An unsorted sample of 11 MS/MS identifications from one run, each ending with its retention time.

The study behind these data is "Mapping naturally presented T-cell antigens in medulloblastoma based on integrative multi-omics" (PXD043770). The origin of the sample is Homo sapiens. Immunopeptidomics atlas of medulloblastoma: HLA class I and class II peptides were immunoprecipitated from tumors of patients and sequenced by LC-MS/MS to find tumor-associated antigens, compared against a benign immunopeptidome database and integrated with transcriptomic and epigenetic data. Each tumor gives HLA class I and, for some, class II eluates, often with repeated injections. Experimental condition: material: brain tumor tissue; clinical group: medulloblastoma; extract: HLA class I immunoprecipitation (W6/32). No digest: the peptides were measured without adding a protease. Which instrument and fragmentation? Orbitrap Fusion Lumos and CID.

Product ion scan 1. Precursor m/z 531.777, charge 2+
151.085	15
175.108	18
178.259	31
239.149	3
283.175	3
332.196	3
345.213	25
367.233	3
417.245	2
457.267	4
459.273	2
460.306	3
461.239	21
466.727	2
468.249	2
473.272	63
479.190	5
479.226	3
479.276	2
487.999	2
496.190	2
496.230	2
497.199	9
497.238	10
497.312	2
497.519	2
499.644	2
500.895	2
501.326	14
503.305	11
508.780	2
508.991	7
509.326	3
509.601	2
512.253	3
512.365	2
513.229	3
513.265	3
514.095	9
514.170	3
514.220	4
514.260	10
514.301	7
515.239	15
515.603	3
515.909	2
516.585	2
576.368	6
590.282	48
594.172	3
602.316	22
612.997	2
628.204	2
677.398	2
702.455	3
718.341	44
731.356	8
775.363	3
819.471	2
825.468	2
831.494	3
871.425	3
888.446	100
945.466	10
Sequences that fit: {"ALFEEQGIGV": "99%"}
Peak labels: y(2)+ 175.108, b(3)+ 332.196, y(4)+ 345.213, b(4)+ 461.239, y(5)+ 473.272, b(5)+ 590.282, y(6)+ 602.316, b(6)+ 718.341, y(7)+ 731.356, b(7)+ 775.363, b(8)-NH3+ 871.425, b(8)+ 888.446, b(9)+ 945.466
Recorded at 73.1 min

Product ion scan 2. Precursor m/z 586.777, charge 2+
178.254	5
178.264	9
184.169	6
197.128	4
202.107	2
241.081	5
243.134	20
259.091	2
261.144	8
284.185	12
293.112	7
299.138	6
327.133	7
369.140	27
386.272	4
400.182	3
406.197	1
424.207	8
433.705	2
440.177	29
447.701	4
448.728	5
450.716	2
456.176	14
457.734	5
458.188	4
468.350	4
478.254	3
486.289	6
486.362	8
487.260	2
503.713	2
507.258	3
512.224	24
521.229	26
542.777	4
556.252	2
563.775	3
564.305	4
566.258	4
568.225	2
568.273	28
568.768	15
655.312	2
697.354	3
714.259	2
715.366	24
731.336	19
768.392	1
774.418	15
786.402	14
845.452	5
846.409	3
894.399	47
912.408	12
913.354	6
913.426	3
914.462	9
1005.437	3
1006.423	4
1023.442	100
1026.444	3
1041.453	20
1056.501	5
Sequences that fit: {"EEQAKYYEL": "99%"}
Peak labels: b(2)-H2O+ 241.081, y(2)-H2O+ 243.134, b(2)+ 259.091, y(2)+ 261.144, internal-YE 293.112, internal-YY-CO 299.138, internal-YY 327.133, b(3)-H2O+ 369.140, y(3)-H2O+ 406.197, y(3)+ 424.207, b(4)-H2O+ 440.177, b(7)-H2O++ 447.701, y(7)-H2O++ 448.728, internal-YYE 456.176, y(7)++ 457.734, b(4)+ 458.188, b(8)-H2O++ 512.224, b(8)++ 521.229, b(5)-H2O+ 568.273, y(5)-H2O+ 697.354, y(5)+ 715.366, b(6)-H2O+ 731.336, y(6)-H2O+ 768.392, y(6)+ 786.402, b(7)-H2O+ 894.399, b(7)+ 912.408, y(7)+ 914.462, b(8)-H2O+ 1023.442, b(8)+ 1041.453
Recorded at 46.9 min

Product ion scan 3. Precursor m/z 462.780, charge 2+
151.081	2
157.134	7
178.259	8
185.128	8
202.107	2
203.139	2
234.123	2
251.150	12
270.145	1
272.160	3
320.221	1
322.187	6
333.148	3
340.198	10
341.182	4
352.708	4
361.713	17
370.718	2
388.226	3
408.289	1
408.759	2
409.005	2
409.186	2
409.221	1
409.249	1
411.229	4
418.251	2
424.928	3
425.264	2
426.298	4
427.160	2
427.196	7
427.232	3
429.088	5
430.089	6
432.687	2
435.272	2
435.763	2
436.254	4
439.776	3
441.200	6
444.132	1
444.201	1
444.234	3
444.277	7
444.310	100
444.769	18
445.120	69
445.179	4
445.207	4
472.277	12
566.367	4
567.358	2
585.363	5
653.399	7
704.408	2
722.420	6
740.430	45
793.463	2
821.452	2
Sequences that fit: {"ALSSLIHAL": "99%"}
Peak labels: a(2)+ 157.134, b(2)+ 185.128, y(2)+ 203.139, b(3)+ 272.160, y(3)-H2O+ 322.187, y(3)+ 340.198, b(4)-H2O+ 341.182, b(7)-H2O++ 352.708, b(7)++ 361.713, y(7)++ 370.718, b(8)-H2O++ 388.226, y(8)-H2O++ 418.251, y(4)-H2O+ 435.272, b(5)+ 472.277, y(5)+ 566.367, b(6)+ 585.363, y(6)+ 653.399, b(7)-H2O+ 704.408, b(7)+ 722.420, y(7)+ 740.430, b(8)+ 793.463
Recorded at 68.0 min

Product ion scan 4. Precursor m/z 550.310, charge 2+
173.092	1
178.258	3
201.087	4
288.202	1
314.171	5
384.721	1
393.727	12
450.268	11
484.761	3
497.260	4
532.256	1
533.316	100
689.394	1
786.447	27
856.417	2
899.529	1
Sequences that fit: {"AELPGSSAVRL": "99%"}
Peak labels: a(2)+ 173.092, b(2)+ 201.087, y(2)+ 288.202, b(3)+ 314.171, y(8)-H2O++ 384.721, y(8)++ 393.727, y(9)++ 450.268, b(10)++ 484.761, y(7)+ 689.394, y(8)+ 786.447, y(9)+ 899.529
Recorded at 54.5 min

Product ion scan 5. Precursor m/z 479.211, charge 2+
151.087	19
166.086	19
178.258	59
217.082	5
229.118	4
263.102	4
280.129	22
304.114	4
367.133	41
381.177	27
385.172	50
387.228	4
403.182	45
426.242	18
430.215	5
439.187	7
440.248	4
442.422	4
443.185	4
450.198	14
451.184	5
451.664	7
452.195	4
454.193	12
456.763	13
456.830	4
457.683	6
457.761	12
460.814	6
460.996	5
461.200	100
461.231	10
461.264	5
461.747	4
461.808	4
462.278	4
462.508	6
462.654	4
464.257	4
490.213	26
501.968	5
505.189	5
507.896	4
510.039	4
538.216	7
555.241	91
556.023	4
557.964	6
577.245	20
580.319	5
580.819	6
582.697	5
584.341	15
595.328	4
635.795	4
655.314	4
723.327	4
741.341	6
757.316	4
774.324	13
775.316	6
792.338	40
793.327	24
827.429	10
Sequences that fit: {"SESVSSTNF": "99%"}
Peak labels: y(1)+ 166.086, b(2)+ 217.082, y(2)-NH3+ 263.102, y(2)+ 280.129, b(3)+ 304.114, y(3)+ 381.177, b(4)-H2O+ 385.172, b(4)+ 403.182, y(4)-H2O+ 450.198, y(4)-NH3+ 451.184, b(5)+ 490.213, y(5)-NH3+ 538.216, y(5)+ 555.241, b(6)+ 577.245, y(7)-H2O+ 723.327, y(7)+ 741.341, b(8)-H2O+ 774.324, b(8)-NH3+ 775.316, b(8)+ 792.338
Recorded at 40.9 min

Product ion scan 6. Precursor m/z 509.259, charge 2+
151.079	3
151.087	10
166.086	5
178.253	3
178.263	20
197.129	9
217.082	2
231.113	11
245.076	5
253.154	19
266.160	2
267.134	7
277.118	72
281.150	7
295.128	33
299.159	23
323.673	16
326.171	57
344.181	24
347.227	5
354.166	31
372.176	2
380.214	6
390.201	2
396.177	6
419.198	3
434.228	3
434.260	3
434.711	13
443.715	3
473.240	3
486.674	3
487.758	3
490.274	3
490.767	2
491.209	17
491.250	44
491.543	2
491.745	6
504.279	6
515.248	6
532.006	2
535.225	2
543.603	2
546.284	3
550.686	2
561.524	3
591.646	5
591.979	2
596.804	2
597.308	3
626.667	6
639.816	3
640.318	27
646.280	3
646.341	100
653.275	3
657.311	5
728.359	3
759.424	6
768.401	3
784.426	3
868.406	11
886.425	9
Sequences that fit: {"EEIPDSSKI": "99%"}
Peak labels: y(6)++ 323.673, internal-IPD 326.171, a(3)+ 344.181, y(3)+ 347.227, b(3)-H2O+ 354.166, b(3)+ 372.176, y(7)++ 380.214, y(4)+ 434.260, b(8)-H2O++ 434.711, b(8)++ 443.715, internal-PDSSK 515.248, y(6)+ 646.341, b(6)-H2O+ 653.275, y(7)+ 759.424, b(8)-H2O+ 868.406
Recorded at 40.8 min

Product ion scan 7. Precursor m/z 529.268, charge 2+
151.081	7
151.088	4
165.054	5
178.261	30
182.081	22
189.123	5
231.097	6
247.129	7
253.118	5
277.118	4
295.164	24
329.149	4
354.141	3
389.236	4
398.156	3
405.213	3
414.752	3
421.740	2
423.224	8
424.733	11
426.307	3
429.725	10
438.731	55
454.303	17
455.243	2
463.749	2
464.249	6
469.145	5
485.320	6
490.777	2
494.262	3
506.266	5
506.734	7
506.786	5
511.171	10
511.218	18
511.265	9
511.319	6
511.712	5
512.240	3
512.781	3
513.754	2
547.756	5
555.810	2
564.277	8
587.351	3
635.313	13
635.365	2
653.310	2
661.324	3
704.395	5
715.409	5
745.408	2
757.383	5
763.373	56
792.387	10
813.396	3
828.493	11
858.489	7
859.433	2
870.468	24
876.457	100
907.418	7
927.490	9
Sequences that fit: {"SEHPLAQLY": "99%"}
Peak labels: y(1)+ 182.081, y(2)+ 295.164, b(3)+ 354.141, y(3)-H2O+ 405.213, y(3)+ 423.224, b(8)-H2O++ 429.725, b(8)++ 438.731, y(4)+ 494.262, b(5)+ 564.277, b(6)+ 635.313, y(6)+ 704.395, b(7)+ 763.373, b(8)-NH3+ 859.433, b(8)+ 876.457
Recorded at 50.6 min

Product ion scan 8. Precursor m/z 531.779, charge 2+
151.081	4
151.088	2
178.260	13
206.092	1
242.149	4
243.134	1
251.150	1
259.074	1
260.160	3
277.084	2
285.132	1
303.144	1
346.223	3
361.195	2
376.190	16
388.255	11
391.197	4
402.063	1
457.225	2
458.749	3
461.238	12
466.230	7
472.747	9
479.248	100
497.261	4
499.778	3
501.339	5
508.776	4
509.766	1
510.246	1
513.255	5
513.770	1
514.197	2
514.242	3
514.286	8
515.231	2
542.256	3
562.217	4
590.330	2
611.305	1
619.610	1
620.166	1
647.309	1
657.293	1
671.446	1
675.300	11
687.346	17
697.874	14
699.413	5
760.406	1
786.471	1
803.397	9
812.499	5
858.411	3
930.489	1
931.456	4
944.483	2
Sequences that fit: {"M(ox)EDGLIKQI": "99%"}
Peak labels: y(2)-H2O+ 242.149, y(2)-NH3+ 243.134, b(2)-H2O+ 259.074, y(2)+ 260.160, b(2)+ 277.084, y(3)+ 388.255, b(8)-H2O++ 457.225, b(8)++ 466.230, p-CH4SO++ 499.778, y(4)+ 501.339, b(5)+ 562.217, b(6)-CH4SO+ 611.305, a(6)+ 647.309, b(6)-H2O+ 657.293, y(6)+ 671.446, b(6)+ 675.300, y(7)+ 786.471, b(7)+ 803.397, b(8)+ 931.456
Recorded at 49.7 min

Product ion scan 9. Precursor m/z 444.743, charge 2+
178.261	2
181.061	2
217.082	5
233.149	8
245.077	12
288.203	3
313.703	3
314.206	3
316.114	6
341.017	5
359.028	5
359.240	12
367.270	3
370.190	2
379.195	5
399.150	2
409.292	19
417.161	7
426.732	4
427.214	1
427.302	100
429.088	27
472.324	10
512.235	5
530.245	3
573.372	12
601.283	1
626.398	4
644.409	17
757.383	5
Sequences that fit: {"DEATLARL": "99%"}
Peak labels: a(2)+ 217.082, b(2)+ 245.077, y(2)+ 288.203, y(6)-H2O++ 313.703, b(3)+ 316.114, y(3)+ 359.240, b(7)-H2O++ 370.190, b(7)++ 379.195, b(4)-H2O+ 399.150, b(4)+ 417.161, y(4)+ 472.324, b(5)-H2O+ 512.235, b(5)+ 530.245, y(5)+ 573.372, b(6)+ 601.283, y(6)-H2O+ 626.398, y(6)+ 644.409, b(7)+ 757.383
Recorded at 47.8 min

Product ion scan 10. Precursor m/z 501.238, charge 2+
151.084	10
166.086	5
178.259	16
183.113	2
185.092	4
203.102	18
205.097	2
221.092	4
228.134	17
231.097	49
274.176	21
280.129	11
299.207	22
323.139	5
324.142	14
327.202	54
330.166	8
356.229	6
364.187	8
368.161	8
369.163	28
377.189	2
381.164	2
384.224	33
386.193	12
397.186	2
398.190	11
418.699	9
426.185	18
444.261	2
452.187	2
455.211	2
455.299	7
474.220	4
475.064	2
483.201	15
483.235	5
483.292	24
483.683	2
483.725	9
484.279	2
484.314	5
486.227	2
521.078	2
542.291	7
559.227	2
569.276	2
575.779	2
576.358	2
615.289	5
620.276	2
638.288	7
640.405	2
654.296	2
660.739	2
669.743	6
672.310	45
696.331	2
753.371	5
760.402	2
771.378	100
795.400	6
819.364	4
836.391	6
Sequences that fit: {"TEVGNHPTF": "99%"}
Peak labels: y(1)+ 166.086, a(2)+ 203.102, b(2)+ 231.097, b(3)+ 330.166, y(3)+ 364.187, y(7)-H2O++ 377.189, y(7)++ 386.193, b(8)++ 418.699, y(4)-H2O+ 483.235, y(5)+ 615.289, b(6)-H2O+ 620.276, b(6)+ 638.288, y(6)-H2O+ 654.296, y(6)+ 672.310, y(7)-H2O+ 753.371, y(7)+ 771.378, b(8)-NH3+ 819.364, b(8)+ 836.391
Recorded at 36.4 min

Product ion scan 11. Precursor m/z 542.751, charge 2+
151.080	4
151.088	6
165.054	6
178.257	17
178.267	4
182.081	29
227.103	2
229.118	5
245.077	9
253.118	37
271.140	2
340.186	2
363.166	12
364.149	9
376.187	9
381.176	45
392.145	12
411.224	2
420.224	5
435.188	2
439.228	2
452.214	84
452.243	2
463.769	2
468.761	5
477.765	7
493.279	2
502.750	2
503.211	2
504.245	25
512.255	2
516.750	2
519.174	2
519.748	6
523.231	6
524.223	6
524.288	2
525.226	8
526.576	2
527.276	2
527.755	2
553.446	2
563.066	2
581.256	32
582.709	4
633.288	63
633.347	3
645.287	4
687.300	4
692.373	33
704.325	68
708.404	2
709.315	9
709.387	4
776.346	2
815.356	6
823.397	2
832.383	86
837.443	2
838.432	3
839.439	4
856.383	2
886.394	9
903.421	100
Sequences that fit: {"VEFQEAQAY": "99%"}
Peak labels: y(1)+ 182.081, b(2)+ 229.118, y(2)+ 253.118, internal-AQA 271.140, y(3)-H2O+ 363.166, y(3)-NH3+ 364.149, b(3)+ 376.187, y(3)+ 381.176, y(4)-NH3+ 435.188, y(4)+ 452.214, b(4)+ 504.245, y(5)+ 581.256, b(5)+ 633.288, b(6)-NH3+ 687.300, b(6)+ 704.325, y(6)+ 709.315, b(7)-NH3+ 815.356, b(7)+ 832.383, y(7)+ 856.383, b(8)-NH3+ 886.394, b(8)+ 903.421
Probably co-isolated: DEFPGVRTY (2+, m/z 542.26): b(2)+ 245.077, b(3)+ 392.145, y(3)+ 439.228, b(6)+ 645.287, y(6)+ 692.373, y(7)+ 839.439
Recorded at 53.1 min